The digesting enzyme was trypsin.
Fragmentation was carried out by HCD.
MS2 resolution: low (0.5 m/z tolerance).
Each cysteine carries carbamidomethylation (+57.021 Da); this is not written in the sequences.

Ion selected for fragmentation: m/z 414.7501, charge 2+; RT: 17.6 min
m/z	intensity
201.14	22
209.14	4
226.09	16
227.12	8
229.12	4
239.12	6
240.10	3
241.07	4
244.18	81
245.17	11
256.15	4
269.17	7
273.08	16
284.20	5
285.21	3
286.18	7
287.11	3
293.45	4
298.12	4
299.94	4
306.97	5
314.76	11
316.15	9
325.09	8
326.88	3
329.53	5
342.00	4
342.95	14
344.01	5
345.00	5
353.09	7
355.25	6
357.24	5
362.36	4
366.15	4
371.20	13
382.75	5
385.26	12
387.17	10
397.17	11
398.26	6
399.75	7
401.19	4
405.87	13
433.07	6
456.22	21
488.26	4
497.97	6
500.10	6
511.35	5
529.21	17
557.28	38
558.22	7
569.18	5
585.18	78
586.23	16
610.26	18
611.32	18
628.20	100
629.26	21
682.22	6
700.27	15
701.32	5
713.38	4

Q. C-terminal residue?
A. Lysine, K.

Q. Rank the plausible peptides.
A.
  SIVREPK | very strong, 99%

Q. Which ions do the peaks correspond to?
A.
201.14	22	b2
209.14	4	unassigned
226.09	16	y2-H2O
227.12	8	unassigned
229.12	4	unassigned
239.12	6	unassigned
240.10	3	unassigned
241.07	4	unassigned
244.18	81	y2
245.17	11	unassigned
256.15	4	unassigned
269.17	7	unassigned
273.08	16	unassigned
284.20	5	unassigned
285.21	3	unassigned
286.18	7	unassigned
287.11	3	unassigned
293.45	4	unassigned
298.12	4	unassigned
299.94	4	unassigned
306.97	5	unassigned
314.76	11	y5++
316.15	9	unassigned
325.09	8	unassigned
326.88	3	unassigned
329.53	5	unassigned
342.00	4	unassigned
342.95	14	unassigned
344.01	5	unassigned
345.00	5	unassigned
353.09	7	unassigned
355.25	6	unassigned
357.24	5	unassigned
362.36	4	unassigned
366.15	4	unassigned
371.20	13	y6++
382.75	5	unassigned
385.26	12	unassigned
387.17	10	unassigned
397.17	11	unassigned
398.26	6	unassigned
399.75	7	unassigned
401.19	4	unassigned
405.87	13	parent-H2O++
433.07	6	unassigned
456.22	21	b4
488.26	4	unassigned
497.97	6	unassigned
500.10	6	unassigned
511.35	5	unassigned
529.21	17	y4
557.28	38	unassigned
558.22	7	unassigned
569.18	5	unassigned
585.18	78	b5
586.23	16	b5 isotope
610.26	18	y5-H2O
611.32	18	unassigned
628.20	100	y5
629.26	21	y5 isotope
682.22	6	b6
700.27	15	unassigned
701.32	5	unassigned
713.38	4	unassigned

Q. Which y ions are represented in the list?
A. y2, y4, y5 and y6.

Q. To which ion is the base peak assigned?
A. Ion: y5. m/z: 628.20. Corresponds to the last 5 residues (VREPK), charge 1+.

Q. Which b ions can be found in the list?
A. b2, b4, b5 and b6.